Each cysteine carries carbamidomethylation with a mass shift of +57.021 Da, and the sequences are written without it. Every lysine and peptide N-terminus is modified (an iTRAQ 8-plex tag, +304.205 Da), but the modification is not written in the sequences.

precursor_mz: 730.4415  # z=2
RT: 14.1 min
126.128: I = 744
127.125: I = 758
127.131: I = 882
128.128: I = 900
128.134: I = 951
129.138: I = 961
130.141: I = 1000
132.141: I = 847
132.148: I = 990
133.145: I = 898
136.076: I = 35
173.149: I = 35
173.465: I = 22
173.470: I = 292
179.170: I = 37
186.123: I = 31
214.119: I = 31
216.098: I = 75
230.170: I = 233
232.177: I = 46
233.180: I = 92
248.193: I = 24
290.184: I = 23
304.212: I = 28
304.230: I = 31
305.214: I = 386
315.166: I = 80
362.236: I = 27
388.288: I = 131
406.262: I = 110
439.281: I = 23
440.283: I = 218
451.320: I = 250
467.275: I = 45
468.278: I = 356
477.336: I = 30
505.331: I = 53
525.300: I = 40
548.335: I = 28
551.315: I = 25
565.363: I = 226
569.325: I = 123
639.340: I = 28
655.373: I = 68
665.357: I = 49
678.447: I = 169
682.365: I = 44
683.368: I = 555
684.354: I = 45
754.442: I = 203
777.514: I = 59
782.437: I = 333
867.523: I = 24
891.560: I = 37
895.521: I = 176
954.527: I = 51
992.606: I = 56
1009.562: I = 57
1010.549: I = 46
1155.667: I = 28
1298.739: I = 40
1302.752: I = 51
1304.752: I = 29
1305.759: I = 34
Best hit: YTNVLNK, probability 0.99
Molecular formula: C52[13C]14H110N16[15N]2O18
Calculated monoisotopic mass: 1458.8656 Da
Intensity explained: 24%
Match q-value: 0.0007
Protein: V-type proton ATPase catalytic subunit A (VMA1, P17255)
Residues: 918-924
Assignments: imm(Y) 136.08, intact tag 305.21, a1 440.28, y1 451.32, b1 468.28, y2-NH3 548.34, b2-H2O 551.32, y2 565.36, b2 569.33, a3 655.37, b3-H2O 665.36, y3 678.45, b3 683.37, a4 754.44, y4 777.51, b4 782.44, a5 867.52, y5 891.56, b5 895.52, y6 992.61, b6 1009.56, b6 isotope 1010.55

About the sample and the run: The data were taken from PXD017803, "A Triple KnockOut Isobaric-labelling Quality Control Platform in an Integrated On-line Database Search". The sample analysed here came from Saccharomyces cerevisiae. The protease here was trypsin. MS2 fragmentation method: HCD.